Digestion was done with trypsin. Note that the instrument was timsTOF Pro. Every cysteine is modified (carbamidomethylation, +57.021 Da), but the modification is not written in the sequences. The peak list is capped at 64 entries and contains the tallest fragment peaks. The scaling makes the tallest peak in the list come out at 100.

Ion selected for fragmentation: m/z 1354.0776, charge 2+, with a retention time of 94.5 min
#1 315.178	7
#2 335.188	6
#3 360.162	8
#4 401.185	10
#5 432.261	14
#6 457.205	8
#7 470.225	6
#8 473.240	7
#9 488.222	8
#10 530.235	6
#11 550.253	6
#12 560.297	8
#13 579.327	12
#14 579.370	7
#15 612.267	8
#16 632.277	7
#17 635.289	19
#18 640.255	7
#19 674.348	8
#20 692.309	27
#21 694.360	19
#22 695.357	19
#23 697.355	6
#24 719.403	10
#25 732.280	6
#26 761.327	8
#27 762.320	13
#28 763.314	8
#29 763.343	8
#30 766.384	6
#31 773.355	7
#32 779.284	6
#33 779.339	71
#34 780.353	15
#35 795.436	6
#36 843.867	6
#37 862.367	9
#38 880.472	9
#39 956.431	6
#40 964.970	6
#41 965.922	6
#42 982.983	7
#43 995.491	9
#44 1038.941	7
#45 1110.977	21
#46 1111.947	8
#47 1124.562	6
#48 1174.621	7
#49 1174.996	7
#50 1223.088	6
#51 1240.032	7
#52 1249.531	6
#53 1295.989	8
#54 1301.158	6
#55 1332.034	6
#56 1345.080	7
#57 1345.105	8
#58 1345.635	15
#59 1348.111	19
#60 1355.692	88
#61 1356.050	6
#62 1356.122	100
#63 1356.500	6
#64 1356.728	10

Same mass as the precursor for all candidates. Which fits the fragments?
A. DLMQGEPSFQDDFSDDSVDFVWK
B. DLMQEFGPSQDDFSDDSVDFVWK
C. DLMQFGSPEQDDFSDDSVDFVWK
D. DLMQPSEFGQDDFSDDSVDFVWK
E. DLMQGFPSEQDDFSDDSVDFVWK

C fits best.

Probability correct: 99%
Interpreted peaks: 360.162 b_3+, 432.261 y_3+, 488.222 b_4+, 579.327 y_4+, 635.289 b_5+, 692.309 b_6+, 694.360 y_5+, 761.327 b_7-H2O+, 762.320 b_7-NH3+, 779.339 b_7+, 880.472 y_7+, 995.491 y_8+, 1240.032 y_21++, 1345.080 p-H2O++